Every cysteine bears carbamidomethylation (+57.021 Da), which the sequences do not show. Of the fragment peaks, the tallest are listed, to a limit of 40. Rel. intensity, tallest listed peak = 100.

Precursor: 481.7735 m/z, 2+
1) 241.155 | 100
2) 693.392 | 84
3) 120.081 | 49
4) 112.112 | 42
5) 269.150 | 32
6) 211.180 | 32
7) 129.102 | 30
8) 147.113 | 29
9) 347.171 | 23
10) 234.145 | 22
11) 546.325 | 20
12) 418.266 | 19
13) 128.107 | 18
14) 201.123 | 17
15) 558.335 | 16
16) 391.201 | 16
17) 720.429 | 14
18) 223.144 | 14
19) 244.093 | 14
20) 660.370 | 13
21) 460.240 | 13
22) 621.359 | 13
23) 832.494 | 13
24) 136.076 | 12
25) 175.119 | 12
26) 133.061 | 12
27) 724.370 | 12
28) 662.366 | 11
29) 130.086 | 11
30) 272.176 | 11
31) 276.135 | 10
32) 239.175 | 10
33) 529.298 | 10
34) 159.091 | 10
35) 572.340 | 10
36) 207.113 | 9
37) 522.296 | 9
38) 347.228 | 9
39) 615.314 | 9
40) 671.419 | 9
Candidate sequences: unidentified
Precursor neutral mass: 961.532 Da

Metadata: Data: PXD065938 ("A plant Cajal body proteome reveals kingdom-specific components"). The sample comes from Nicotiana benthamiana. Proteins were cut into peptides with trypsin. The software merged each recognised isotope cluster into one peak at charge 1.